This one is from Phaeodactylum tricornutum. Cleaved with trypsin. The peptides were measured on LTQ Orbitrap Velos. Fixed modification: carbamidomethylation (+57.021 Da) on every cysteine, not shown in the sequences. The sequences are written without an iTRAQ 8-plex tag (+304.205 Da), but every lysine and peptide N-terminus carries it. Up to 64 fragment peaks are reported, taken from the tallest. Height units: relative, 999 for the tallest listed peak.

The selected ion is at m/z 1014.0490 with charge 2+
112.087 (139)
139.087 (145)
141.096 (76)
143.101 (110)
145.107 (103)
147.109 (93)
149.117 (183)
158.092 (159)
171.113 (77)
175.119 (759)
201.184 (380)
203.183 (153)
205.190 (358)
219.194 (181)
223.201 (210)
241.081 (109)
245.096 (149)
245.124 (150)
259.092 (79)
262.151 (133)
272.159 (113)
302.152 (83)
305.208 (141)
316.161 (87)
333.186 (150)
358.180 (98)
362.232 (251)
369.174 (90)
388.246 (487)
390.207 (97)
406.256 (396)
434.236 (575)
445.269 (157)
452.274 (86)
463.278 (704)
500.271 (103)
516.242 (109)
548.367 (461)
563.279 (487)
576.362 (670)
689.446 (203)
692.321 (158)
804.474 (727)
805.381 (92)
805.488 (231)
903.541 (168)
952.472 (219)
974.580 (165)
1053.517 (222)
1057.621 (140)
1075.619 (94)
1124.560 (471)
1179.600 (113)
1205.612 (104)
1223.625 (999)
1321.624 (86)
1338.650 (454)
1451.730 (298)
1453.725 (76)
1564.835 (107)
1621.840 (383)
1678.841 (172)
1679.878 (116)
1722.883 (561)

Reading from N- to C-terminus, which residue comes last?
It is arginine (R).

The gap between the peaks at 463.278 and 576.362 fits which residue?
Between the peaks lies a gap of 113.084, matching leucine or isoleucine (L/I), for which the residue mass is 113.084.

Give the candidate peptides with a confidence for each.
1) TGLIDVATFIEETASR - 99%

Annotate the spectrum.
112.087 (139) imm(R-NH3)
139.087 (145) ?
141.096 (76) ?
143.101 (110) ?
145.107 (103) ?
147.109 (93) ?
149.117 (183) ?
158.092 (159) y_1-NH3
171.113 (77) GL internal
175.119 (759) y_1
201.184 (380) ?
203.183 (153) ?
205.190 (358) ?
219.194 (181) ?
223.201 (210) ?
241.081 (109) EE-H2O internal
245.096 (149) ?
245.124 (150) y_2-NH3
259.092 (79) EE internal
262.151 (133) y_2
272.159 (113) VAT internal
302.152 (83) ?
305.208 (141) ?
316.161 (87) y_3-NH3
333.186 (150) y_3
358.180 (98) ?
362.232 (251) ?
369.174 (90) ?
388.246 (487) ?
390.207 (97) ?
406.256 (396) b_1
434.236 (575) y_4
445.269 (157) b_2-H2O
452.274 (86) ?
463.278 (704) b_2
500.271 (103) ?
516.242 (109) ?
548.367 (461) a_3
563.279 (487) y_5
576.362 (670) b_3
689.446 (203) b_4
692.321 (158) y_6
804.474 (727) b_5
805.381 (92) ?
805.488 (231) ?
903.541 (168) b_6
952.472 (219) y_8
974.580 (165) b_7
1053.517 (222) y_9
1057.621 (140) b_8-H2O
1075.619 (94) b_8
1124.560 (471) y_10
1179.600 (113) ?
1205.612 (104) y_11-H2O
1223.625 (999) y_11
1321.624 (86) y_12-NH3
1338.650 (454) y_12
1451.730 (298) y_13
1453.725 (76) ?
1564.835 (107) y_14
1621.840 (383) y_15
1678.841 (172) ?
1679.878 (116) ?
1722.883 (561) ?